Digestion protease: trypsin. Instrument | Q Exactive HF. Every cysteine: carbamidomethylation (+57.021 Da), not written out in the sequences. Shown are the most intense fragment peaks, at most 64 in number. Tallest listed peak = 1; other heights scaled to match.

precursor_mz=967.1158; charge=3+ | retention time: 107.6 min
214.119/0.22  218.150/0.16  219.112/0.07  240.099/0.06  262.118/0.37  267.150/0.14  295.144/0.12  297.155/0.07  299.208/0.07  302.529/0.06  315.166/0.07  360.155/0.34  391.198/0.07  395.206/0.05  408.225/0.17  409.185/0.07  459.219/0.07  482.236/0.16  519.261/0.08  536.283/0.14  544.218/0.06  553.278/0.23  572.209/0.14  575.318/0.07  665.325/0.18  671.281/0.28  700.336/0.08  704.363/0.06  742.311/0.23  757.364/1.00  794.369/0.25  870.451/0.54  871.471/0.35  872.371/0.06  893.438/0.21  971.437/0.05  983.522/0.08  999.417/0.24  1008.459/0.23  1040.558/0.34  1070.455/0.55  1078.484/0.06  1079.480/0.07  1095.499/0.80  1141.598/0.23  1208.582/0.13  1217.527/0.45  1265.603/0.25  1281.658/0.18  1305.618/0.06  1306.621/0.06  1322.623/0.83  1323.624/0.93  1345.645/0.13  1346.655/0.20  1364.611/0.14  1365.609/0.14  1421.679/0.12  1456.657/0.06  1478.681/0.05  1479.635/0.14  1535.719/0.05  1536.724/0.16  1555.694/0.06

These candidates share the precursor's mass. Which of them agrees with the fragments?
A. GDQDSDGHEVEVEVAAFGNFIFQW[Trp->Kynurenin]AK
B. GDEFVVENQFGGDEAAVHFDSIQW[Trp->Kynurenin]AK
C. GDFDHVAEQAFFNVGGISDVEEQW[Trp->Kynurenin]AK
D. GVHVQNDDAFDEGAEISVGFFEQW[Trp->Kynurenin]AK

C, namely GDFDHVAEQAFFNVGGISDVEEQW[Trp->Kynurenin]AK.

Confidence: 0.90
Fragment assignments: y2 (218.150), y3 (408.225), y4 (536.283), y5 (665.325), y6 (794.369), y7 (893.438), y8 (1008.459), y9 (1095.499), y10 (1208.582), y11 (1265.603), y12 (1322.623), y13 (1421.679), y14 (1535.719), b5 (572.209), b6 (671.281), b7 (742.311), b9 (999.417), b10 (1070.455), b11 (1217.527), y3-NH3 (391.198), y4-NH3 (519.261), y9-NH3 (1078.484), a5 (544.218), internal NV (214.119), internal AF (219.112), internal FN (262.118), internal FF-CO (267.150), internal FF (295.144), internal GGIS (315.166), internal FFN (409.185), y9-NH3 iso1 (1079.480), y12 iso1 (1323.624)